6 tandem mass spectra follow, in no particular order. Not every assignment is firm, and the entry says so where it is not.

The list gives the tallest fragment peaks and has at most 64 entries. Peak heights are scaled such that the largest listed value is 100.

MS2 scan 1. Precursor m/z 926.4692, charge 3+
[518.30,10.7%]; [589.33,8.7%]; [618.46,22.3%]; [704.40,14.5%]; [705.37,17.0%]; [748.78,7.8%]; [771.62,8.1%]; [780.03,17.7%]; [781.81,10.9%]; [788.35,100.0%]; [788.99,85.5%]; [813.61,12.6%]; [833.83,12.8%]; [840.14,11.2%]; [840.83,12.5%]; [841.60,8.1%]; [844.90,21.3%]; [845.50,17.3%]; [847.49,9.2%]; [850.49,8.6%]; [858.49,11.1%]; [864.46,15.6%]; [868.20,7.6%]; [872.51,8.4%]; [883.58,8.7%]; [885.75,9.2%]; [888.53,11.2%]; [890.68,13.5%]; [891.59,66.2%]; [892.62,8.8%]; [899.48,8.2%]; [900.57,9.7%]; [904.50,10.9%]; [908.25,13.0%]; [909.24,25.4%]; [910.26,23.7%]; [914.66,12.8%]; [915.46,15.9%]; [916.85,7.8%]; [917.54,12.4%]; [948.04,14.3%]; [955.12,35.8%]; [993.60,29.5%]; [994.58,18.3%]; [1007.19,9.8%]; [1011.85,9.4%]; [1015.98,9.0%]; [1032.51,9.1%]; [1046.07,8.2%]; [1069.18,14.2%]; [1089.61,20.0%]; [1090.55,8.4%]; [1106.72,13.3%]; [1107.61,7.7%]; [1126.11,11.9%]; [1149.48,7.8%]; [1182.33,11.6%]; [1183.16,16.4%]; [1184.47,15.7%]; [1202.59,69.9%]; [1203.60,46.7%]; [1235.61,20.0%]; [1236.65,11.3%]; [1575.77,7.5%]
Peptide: VAPVTSGYNTVIPENPPSYDTIISDK (0.60)
Fragment ions:
[518.30,10.7%] "?"; [589.33,8.7%] "?"; [618.46,22.3%] "y11++"; [704.40,14.5%] "?"; [705.37,17.0%] "?"; [748.78,7.8%] "?"; [771.62,8.1%] "?"; [780.03,17.7%] "?"; [781.81,10.9%] "?"; [788.35,100.0%] "y14++"; [788.99,85.5%] "?"; [813.61,12.6%] "?"; [833.83,12.8%] "?"; [840.14,11.2%] "?"; [840.83,12.5%] "?"; [841.60,8.1%] "?"; [844.90,21.3%] "y15++"; [845.50,17.3%] "?"; [847.49,9.2%] "?"; [850.49,8.6%] "?"; [858.49,11.1%] "?"; [864.46,15.6%] "?"; [868.20,7.6%] "?"; [872.51,8.4%] "b9-NH3"; [883.58,8.7%] "?"; [885.75,9.2%] "?"; [888.53,11.2%] "?"; [890.68,13.5%] "?"; [891.59,66.2%] "?"; [892.62,8.8%] "?"; [899.48,8.2%] "?"; [900.57,9.7%] "?"; [904.50,10.9%] "?"; [908.25,13.0%] "?"; [909.24,25.4%] "?"; [910.26,23.7%] "?"; [914.66,12.8%] "?"; [915.46,15.9%] "?"; [916.85,7.8%] "?"; [917.54,12.4%] "?"; [948.04,14.3%] "?"; [955.12,35.8%] "?"; [993.60,29.5%] "?"; [994.58,18.3%] "?"; [1007.19,9.8%] "?"; [1011.85,9.4%] "?"; [1015.98,9.0%] "?"; [1032.51,9.1%] "?"; [1046.07,8.2%] "?"; [1069.18,14.2%] "?"; [1089.61,20.0%] "b11"; [1090.55,8.4%] "b11 isotope"; [1106.72,13.3%] "?"; [1107.61,7.7%] "?"; [1126.11,11.9%] "?"; [1149.48,7.8%] "b22-H2O++"; [1182.33,11.6%] "?"; [1183.16,16.4%] "?"; [1184.47,15.7%] "?"; [1202.59,69.9%] "b12"; [1203.60,46.7%] "b12 isotope"; [1235.61,20.0%] "y11"; [1236.65,11.3%] "y11 isotope"; [1575.77,7.5%] "y14"

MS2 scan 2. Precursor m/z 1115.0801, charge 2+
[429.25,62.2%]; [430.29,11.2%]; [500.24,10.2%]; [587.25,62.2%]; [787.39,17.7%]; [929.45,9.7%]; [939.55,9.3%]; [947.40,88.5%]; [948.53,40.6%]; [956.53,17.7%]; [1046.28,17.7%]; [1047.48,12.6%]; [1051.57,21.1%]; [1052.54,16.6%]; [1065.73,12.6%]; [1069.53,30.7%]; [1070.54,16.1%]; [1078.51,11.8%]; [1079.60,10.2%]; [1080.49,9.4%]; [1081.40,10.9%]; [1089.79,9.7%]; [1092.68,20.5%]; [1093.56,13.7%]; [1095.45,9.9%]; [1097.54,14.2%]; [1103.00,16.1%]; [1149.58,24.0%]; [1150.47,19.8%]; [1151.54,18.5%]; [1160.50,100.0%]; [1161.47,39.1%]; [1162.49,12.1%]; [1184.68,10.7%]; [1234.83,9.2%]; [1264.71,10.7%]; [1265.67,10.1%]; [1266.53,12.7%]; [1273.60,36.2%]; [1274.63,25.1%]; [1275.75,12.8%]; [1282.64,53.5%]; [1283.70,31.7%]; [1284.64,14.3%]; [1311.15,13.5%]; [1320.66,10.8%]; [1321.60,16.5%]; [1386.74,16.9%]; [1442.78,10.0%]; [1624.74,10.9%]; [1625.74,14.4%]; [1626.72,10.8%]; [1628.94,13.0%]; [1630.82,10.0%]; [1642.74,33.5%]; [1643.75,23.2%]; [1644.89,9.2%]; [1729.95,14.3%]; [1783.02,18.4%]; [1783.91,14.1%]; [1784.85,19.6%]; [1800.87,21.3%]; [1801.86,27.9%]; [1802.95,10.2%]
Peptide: AVTESINQLINVC(+57.02)TVSAPGQK (0.99)
Chemical formula: C94H161N27O33S | Intensity explained: 66% | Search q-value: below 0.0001
Fragment ions:
[429.25,62.2%] "y4"; [430.29,11.2%] "y4 isotope"; [500.24,10.2%] "y5"; [587.25,62.2%] "y6"; [787.39,17.7%] "y8"; [929.45,9.7%] "y9-H2O"; [939.55,9.3%] "b9-NH3"; [947.40,88.5%] "y9"; [948.53,40.6%] "y9 isotope"; [956.53,17.7%] "b9"; [1046.28,17.7%] "?"; [1047.48,12.6%] "?"; [1051.57,21.1%] "b10-H2O"; [1052.54,16.6%] "?"; [1065.73,12.6%] "?"; [1069.53,30.7%] "b10"; [1070.54,16.1%] "b10 isotope"; [1078.51,11.8%] "?"; [1079.60,10.2%] "?"; [1080.49,9.4%] "?"; [1081.40,10.9%] "?"; [1089.79,9.7%] "?"; [1092.68,20.5%] "?"; [1093.56,13.7%] "?"; [1095.45,9.9%] "?"; [1097.54,14.2%] "?"; [1103.00,16.1%] "?"; [1149.58,24.0%] "?"; [1150.47,19.8%] "?"; [1151.54,18.5%] "?"; [1160.50,100.0%] "y11"; [1161.47,39.1%] "y11 isotope"; [1162.49,12.1%] "?"; [1184.68,10.7%] "?"; [1234.83,9.2%] "?"; [1264.71,10.7%] "b12-H2O"; [1265.67,10.1%] "?"; [1266.53,12.7%] "?"; [1273.60,36.2%] "y12"; [1274.63,25.1%] "y12 isotope"; [1275.75,12.8%] "?"; [1282.64,53.5%] "b12"; [1283.70,31.7%] "b12 isotope"; [1284.64,14.3%] "?"; [1311.15,13.5%] "?"; [1320.66,10.8%] "?"; [1321.60,16.5%] "?"; [1386.74,16.9%] "y13"; [1442.78,10.0%] "b13"; [1624.74,10.9%] "b15-H2O"; [1625.74,14.4%] "b15-NH3"; [1626.72,10.8%] "b15-NH3 isotope"; [1628.94,13.0%] "y15"; [1630.82,10.0%] "?"; [1642.74,33.5%] "b15"; [1643.75,23.2%] "b15 isotope"; [1644.89,9.2%] "?"; [1729.95,14.3%] "b16"; [1783.02,18.4%] "?"; [1783.91,14.1%] "?"; [1784.85,19.6%] "?"; [1800.87,21.3%] "b17"; [1801.86,27.9%] "b17 isotope"; [1802.95,10.2%] "?"

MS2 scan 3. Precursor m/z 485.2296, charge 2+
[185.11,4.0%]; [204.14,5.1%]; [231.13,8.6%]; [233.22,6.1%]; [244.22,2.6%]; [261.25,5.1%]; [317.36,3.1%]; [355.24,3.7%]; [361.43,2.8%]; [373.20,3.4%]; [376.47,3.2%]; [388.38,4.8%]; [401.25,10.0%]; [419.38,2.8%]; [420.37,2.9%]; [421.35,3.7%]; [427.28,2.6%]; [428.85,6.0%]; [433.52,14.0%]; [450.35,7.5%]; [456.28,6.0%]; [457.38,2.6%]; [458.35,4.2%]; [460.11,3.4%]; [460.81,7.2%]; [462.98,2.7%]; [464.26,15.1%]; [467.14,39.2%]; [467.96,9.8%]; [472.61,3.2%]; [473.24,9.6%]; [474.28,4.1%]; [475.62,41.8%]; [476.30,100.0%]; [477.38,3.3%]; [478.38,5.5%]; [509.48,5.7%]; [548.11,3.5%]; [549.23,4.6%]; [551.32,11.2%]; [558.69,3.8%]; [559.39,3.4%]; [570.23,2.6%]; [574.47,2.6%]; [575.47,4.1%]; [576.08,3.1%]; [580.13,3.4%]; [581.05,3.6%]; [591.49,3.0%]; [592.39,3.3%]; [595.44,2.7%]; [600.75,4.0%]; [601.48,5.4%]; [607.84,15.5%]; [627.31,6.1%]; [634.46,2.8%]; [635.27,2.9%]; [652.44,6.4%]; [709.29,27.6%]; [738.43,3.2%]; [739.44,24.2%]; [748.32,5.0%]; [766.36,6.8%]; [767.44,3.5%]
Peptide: DDSTYALGK (0.99)
Chemical formula: C41H64N10O17 | Intensity explained: 36% | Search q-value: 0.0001
Fragment ions:
[185.11,4.0%] "?"; [204.14,5.1%] "y2"; [231.13,8.6%] "b2"; [233.22,6.1%] "?"; [244.22,2.6%] "?"; [261.25,5.1%] "?"; [317.36,3.1%] "y3"; [355.24,3.7%] "?"; [361.43,2.8%] "?"; [373.20,3.4%] "?"; [376.47,3.2%] "?"; [388.38,4.8%] "y4"; [401.25,10.0%] "b4-H2O"; [419.38,2.8%] "?"; [420.37,2.9%] "?"; [421.35,3.7%] "?"; [427.28,2.6%] "?"; [428.85,6.0%] "?"; [433.52,14.0%] "?"; [450.35,7.5%] "?"; [456.28,6.0%] "?"; [457.38,2.6%] "?"; [458.35,4.2%] "?"; [460.11,3.4%] "?"; [460.81,7.2%] "?"; [462.98,2.7%] "?"; [464.26,15.1%] "?"; [467.14,39.2%] "?"; [467.96,9.8%] "?"; [472.61,3.2%] "?"; [473.24,9.6%] "?"; [474.28,4.1%] "?"; [475.62,41.8%] "?"; [476.30,100.0%] "precursor-H2O++"; [477.38,3.3%] "?"; [478.38,5.5%] "?"; [509.48,5.7%] "?"; [548.11,3.5%] "?"; [549.23,4.6%] "?"; [551.32,11.2%] "y5"; [558.69,3.8%] "?"; [559.39,3.4%] "?"; [570.23,2.6%] "?"; [574.47,2.6%] "?"; [575.47,4.1%] "?"; [576.08,3.1%] "?"; [580.13,3.4%] "?"; [581.05,3.6%] "?"; [591.49,3.0%] "?"; [592.39,3.3%] "?"; [595.44,2.7%] "?"; [600.75,4.0%] "?"; [601.48,5.4%] "?"; [607.84,15.5%] "?"; [627.31,6.1%] "?"; [634.46,2.8%] "y6-H2O"; [635.27,2.9%] "b6-H2O"; [652.44,6.4%] "y6"; [709.29,27.6%] "?"; [738.43,3.2%] "?"; [739.44,24.2%] "y7"; [748.32,5.0%] "b7-H2O"; [766.36,6.8%] "b7"; [767.44,3.5%] "b7 isotope"

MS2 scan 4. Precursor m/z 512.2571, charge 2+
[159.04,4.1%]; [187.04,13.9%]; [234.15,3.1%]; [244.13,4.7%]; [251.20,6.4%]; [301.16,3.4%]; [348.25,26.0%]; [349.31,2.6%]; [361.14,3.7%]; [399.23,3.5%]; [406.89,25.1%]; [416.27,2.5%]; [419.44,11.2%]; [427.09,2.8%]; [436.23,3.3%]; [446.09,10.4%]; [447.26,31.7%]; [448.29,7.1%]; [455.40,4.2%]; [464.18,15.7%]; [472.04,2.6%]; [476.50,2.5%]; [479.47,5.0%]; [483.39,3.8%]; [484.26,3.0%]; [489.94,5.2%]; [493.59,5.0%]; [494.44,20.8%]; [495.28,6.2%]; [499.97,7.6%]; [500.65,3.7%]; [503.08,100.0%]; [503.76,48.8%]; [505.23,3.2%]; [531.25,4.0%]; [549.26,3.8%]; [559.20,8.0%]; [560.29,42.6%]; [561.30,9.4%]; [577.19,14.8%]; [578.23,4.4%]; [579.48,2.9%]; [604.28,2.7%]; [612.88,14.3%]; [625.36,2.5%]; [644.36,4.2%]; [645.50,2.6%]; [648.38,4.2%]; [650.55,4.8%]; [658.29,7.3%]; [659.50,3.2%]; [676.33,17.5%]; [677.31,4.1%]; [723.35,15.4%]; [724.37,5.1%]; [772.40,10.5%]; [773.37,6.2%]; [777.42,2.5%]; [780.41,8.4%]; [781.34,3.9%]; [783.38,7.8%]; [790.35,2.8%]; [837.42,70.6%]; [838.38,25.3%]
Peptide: GEGGYLVNSK (0.99)
Chemical formula: C44H70N12O16 | Intensity explained: 67% | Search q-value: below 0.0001
Fragment ions:
[159.04,4.1%] "a2"; [187.04,13.9%] "b2"; [234.15,3.1%] "y2"; [244.13,4.7%] "b3"; [251.20,6.4%] "?"; [301.16,3.4%] "b4"; [348.25,26.0%] "y3"; [349.31,2.6%] "?"; [361.14,3.7%] "?"; [399.23,3.5%] "?"; [406.89,25.1%] "?"; [416.27,2.5%] "?"; [419.44,11.2%] "y8++"; [427.09,2.8%] "?"; [436.23,3.3%] "?"; [446.09,10.4%] "b5-H2O"; [447.26,31.7%] "y4"; [448.29,7.1%] "y4 isotope"; [455.40,4.2%] "?"; [464.18,15.7%] "b5"; [472.04,2.6%] "?"; [476.50,2.5%] "?"; [479.47,5.0%] "?"; [483.39,3.8%] "?"; [484.26,3.0%] "?"; [489.94,5.2%] "?"; [493.59,5.0%] "?"; [494.44,20.8%] "?"; [495.28,6.2%] "?"; [499.97,7.6%] "?"; [500.65,3.7%] "?"; [503.08,100.0%] "precursor-H2O++"; [503.76,48.8%] "?"; [505.23,3.2%] "?"; [531.25,4.0%] "?"; [549.26,3.8%] "a6"; [559.20,8.0%] "b6-H2O"; [560.29,42.6%] "y5"; [561.30,9.4%] "y5 isotope"; [577.19,14.8%] "b6"; [578.23,4.4%] "b6 isotope"; [579.48,2.9%] "?"; [604.28,2.7%] "?"; [612.88,14.3%] "?"; [625.36,2.5%] "?"; [644.36,4.2%] "?"; [645.50,2.6%] "?"; [648.38,4.2%] "?"; [650.55,4.8%] "?"; [658.29,7.3%] "b7-H2O"; [659.50,3.2%] "?"; [676.33,17.5%] "b7"; [677.31,4.1%] "b7 isotope"; [723.35,15.4%] "y6"; [724.37,5.1%] "y6 isotope"; [772.40,10.5%] "b8-H2O"; [773.37,6.2%] "?"; [777.42,2.5%] "?"; [780.41,8.4%] "y7"; [781.34,3.9%] "y7 isotope"; [783.38,7.8%] "?"; [790.35,2.8%] "b8"; [837.42,70.6%] "y8"; [838.38,25.3%] "y8 isotope"

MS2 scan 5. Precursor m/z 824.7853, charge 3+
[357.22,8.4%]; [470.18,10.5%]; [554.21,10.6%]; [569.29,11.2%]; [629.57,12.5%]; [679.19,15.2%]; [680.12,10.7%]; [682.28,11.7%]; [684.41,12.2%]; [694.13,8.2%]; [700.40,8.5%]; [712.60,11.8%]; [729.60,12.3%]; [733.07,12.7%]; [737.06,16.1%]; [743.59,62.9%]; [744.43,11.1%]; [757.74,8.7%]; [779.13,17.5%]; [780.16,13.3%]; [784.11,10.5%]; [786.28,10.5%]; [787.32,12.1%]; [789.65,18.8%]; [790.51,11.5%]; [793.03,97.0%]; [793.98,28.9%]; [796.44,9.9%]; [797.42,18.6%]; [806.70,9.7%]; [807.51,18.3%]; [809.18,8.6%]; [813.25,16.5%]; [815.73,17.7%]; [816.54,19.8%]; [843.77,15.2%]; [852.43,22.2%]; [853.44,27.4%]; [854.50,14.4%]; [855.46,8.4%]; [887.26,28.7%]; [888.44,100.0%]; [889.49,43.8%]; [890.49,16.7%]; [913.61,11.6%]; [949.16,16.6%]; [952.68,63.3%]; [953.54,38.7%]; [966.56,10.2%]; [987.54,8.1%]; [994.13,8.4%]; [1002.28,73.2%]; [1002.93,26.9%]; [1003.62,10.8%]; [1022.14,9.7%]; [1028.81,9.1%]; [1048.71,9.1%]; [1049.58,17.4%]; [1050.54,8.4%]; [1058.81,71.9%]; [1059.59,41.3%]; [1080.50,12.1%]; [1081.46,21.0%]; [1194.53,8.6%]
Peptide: DAGLLVMSDLTVNRVPITSTELK (0.99)
Chemical formula: C107H186N28O36S | Intensity explained: 50% | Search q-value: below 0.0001
Fragment ions:
[357.22,8.4%] "b4"; [470.18,10.5%] "b5"; [554.21,10.6%] "?"; [569.29,11.2%] "b6"; [629.57,12.5%] "y11++"; [679.19,15.2%] "y12++"; [680.12,10.7%] "?"; [682.28,11.7%] "b7-H2O"; [684.41,12.2%] "?"; [694.13,8.2%] "?"; [700.40,8.5%] "b7"; [712.60,11.8%] "?"; [729.60,12.3%] "y13++"; [733.07,12.7%] "?"; [737.06,16.1%] "?"; [743.59,62.9%] "b14++"; [744.43,11.1%] "?"; [757.74,8.7%] "?"; [779.13,17.5%] "?"; [780.16,13.3%] "?"; [784.11,10.5%] "?"; [786.28,10.5%] "y14++"; [787.32,12.1%] "b8"; [789.65,18.8%] "?"; [790.51,11.5%] "?"; [793.03,97.0%] "b15++"; [793.98,28.9%] "?"; [796.44,9.9%] "?"; [797.42,18.6%] "?"; [806.70,9.7%] "?"; [807.51,18.3%] "?"; [809.18,8.6%] "?"; [813.25,16.5%] "?"; [815.73,17.7%] "?"; [816.54,19.8%] "?"; [843.77,15.2%] "y15++"; [852.43,22.2%] "?"; [853.44,27.4%] "?"; [854.50,14.4%] "?"; [855.46,8.4%] "?"; [887.26,28.7%] "y16++"; [888.44,100.0%] "y8"; [889.49,43.8%] "y8 isotope"; [890.49,16.7%] "?"; [913.61,11.6%] "?"; [949.16,16.6%] "?"; [952.68,63.3%] "y17++"; [953.54,38.7%] "?"; [966.56,10.2%] "?"; [987.54,8.1%] "y9"; [994.13,8.4%] "?"; [1002.28,73.2%] "y18++"; [1002.93,26.9%] "?"; [1003.62,10.8%] "?"; [1022.14,9.7%] "?"; [1028.81,9.1%] "?"; [1048.71,9.1%] "?"; [1049.58,17.4%] "?"; [1050.54,8.4%] "?"; [1058.81,71.9%] "y19++"; [1059.59,41.3%] "?"; [1080.50,12.1%] "?"; [1081.46,21.0%] "?"; [1194.53,8.6%] "?"

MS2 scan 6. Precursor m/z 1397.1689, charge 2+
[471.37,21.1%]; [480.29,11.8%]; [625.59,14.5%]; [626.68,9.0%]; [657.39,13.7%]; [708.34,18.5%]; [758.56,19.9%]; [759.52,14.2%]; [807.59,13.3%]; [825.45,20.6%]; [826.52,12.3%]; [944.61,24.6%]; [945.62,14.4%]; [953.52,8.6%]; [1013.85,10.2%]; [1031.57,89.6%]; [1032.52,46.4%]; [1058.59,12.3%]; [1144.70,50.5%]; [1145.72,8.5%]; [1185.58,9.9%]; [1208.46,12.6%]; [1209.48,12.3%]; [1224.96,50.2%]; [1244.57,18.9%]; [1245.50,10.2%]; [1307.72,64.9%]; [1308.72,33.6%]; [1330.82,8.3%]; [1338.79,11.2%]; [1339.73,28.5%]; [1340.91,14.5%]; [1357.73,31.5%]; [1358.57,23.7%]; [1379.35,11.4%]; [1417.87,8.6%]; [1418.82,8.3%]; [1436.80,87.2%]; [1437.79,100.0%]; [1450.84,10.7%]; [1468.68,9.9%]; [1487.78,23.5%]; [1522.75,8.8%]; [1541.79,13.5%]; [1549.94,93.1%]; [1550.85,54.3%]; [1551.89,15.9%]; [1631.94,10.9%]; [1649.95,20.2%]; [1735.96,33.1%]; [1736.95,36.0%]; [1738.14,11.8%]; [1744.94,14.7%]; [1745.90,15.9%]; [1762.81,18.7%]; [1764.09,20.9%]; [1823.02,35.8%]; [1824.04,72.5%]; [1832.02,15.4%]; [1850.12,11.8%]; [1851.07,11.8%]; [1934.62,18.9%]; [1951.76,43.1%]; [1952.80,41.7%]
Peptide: ETDPAETVQSWIEYLSGETWNPLK (0.99)
Chemical formula: C126H185N29O43 | Intensity explained: 63% | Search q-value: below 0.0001
Fragment ions:
[471.37,21.1%] "y4"; [480.29,11.8%] "?"; [625.59,14.5%] "?"; [626.68,9.0%] "?"; [657.39,13.7%] "y5"; [708.34,18.5%] "?"; [758.56,19.9%] "y6"; [759.52,14.2%] "?"; [807.59,13.3%] "?"; [825.45,20.6%] "b8-H2O"; [826.52,12.3%] "b8-H2O isotope"; [944.61,24.6%] "y8"; [945.62,14.4%] "y8 isotope"; [953.52,8.6%] "b9-H2O"; [1013.85,10.2%] "?"; [1031.57,89.6%] "y9"; [1032.52,46.4%] "y9 isotope"; [1058.59,12.3%] "b10"; [1144.70,50.5%] "y10"; [1145.72,8.5%] "y10 isotope"; [1185.58,9.9%] "?"; [1208.46,12.6%] "?"; [1209.48,12.3%] "?"; [1224.96,50.2%] "y21++"; [1244.57,18.9%] "b11"; [1245.50,10.2%] "b11 isotope"; [1307.72,64.9%] "y11"; [1308.72,33.6%] "y11 isotope"; [1330.82,8.3%] "?"; [1338.79,11.2%] "?"; [1339.73,28.5%] "b12-H2O"; [1340.91,14.5%] "b12-H2O isotope"; [1357.73,31.5%] "b12"; [1358.57,23.7%] "b12 isotope"; [1379.35,11.4%] "?"; [1417.87,8.6%] "?"; [1418.82,8.3%] "?"; [1436.80,87.2%] "y12"; [1437.79,100.0%] "?"; [1450.84,10.7%] "?"; [1468.68,9.9%] "b13-H2O"; [1487.78,23.5%] "?"; [1522.75,8.8%] "?"; [1541.79,13.5%] "?"; [1549.94,93.1%] "y13"; [1550.85,54.3%] "y13 isotope"; [1551.89,15.9%] "?"; [1631.94,10.9%] "?"; [1649.95,20.2%] "b14"; [1735.96,33.1%] "y14"; [1736.95,36.0%] "y14 isotope"; [1738.14,11.8%] "?"; [1744.94,14.7%] "b15-H2O"; [1745.90,15.9%] "?"; [1762.81,18.7%] "b15"; [1764.09,20.9%] "?"; [1823.02,35.8%] "y15"; [1824.04,72.5%] "?"; [1832.02,15.4%] "b16-H2O"; [1850.12,11.8%] "?"; [1851.07,11.8%] "?"; [1934.62,18.9%] "?"; [1951.76,43.1%] "?"; [1952.80,41.7%] "?"

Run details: Material from Magallana gigas was analysed. The proteins underwent trypsin digestion. Fragment tolerance: 0.5 m/z.